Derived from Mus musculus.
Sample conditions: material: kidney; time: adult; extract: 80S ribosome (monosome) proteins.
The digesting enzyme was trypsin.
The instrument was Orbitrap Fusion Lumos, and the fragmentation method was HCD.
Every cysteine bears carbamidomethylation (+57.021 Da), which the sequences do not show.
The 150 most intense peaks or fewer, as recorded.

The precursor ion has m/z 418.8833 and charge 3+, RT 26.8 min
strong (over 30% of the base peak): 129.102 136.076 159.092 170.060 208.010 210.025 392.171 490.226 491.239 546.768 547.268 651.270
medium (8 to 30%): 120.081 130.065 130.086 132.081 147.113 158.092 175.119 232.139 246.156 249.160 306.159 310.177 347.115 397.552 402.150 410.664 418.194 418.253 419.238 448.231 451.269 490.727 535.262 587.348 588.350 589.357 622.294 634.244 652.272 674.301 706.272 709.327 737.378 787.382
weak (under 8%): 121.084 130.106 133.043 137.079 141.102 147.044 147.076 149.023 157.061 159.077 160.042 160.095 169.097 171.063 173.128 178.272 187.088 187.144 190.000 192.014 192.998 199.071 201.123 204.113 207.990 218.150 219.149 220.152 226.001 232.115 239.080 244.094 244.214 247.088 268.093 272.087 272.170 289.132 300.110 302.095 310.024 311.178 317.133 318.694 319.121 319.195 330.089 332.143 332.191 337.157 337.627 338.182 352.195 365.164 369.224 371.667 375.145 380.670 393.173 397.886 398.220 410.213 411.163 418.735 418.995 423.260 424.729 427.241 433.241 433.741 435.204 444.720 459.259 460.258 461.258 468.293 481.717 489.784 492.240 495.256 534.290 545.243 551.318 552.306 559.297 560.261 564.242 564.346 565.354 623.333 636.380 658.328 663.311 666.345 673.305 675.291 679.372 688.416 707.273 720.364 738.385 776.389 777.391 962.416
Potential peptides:
1. M[Oxidation]ELKADQLYK - 0.90
Modified residues: oxidation on M1 | Theoretical neutral mass: 1253.6326 Da | Backbone bonds with an ion: 8 of 9 | Neutral mass: 1253.628 Da | Residues whose order the peaks leave open: M1-E2
Fragment assignments: y1-H2O = 129.10, y1-NH3 = 130.09, y1-H2O iso1 = 130.11, immonium Y = 136.08, immonium Y iso1 = 137.08, y2-NH3^2 = 147.08, y1 = 147.11, y2 = 310.18, y2 iso1 = 311.18, p-CH4SO^3 = 397.55, p-CH4SO^3 iso1 = 397.89, p-CH4SO^3 iso2 = 398.22, y3 = 423.26, y7-NH3^2 = 424.73, y7^2 = 433.24, y7^2 iso1 = 433.74, y8^2 = 489.78, y4-NH3 = 534.29, y4 = 551.32, y5 = 666.35, y6 = 737.38, y6 iso1 = 738.39